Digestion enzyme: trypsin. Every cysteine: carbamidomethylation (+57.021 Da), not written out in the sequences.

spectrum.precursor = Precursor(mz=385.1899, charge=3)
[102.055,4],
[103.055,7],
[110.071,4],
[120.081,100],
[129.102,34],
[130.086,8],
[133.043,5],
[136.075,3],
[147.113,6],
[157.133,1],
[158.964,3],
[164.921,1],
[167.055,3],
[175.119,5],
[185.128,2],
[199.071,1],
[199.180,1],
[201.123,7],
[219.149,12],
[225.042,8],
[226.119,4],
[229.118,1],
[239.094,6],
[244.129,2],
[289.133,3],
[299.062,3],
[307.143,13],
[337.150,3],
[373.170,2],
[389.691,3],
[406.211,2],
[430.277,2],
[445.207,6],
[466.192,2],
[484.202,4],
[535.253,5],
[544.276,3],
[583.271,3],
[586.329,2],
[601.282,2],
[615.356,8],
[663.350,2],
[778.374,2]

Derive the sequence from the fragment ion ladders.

The precursor m/z of 385.1899 at charge 3+ translates to a neutral mass of 1152.548 Da.

y ladder from the C-terminus, baseline water + proton = 19.018:
y1 147.113: +128.095 = K
y2 307.143: +160.030 = C(+57.02)
y3 406.211: +99.068 = V
y4 535.253: +129.042 = E
y5 663.350: +128.097 = K
y6 778.374: +115.024 = D
The whole peptide (MH+) lies 375.18 above the last y ion, matching residues left unassigned

Combined: [gap 375.18]DKEVCK. These steps give only the mass of each gap.

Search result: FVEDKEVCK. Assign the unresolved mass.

FVE accounts for the 375.18 gap (calc. 375.179).
Calculated mass 1152.549 Da; observed 1152.548 Da.

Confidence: confident, 99%
What each peak is:
102.055 → Imm-E
120.081 → Imm-F
129.102 → y1-H2O
130.086 → y1-NH3
133.043 → Imm-C(cam)
147.113 → y1
201.123 → internal-VE-CO
219.149 → a2
229.118 → internal-VE
244.129 → internal-DK
289.133 → y2-H2O
307.143 → y2
373.170 → internal-EDK
389.691 → y6++
406.211 → y3
445.207 → y7-H2O++
535.253 → y4
663.350 → y5
778.374 → y6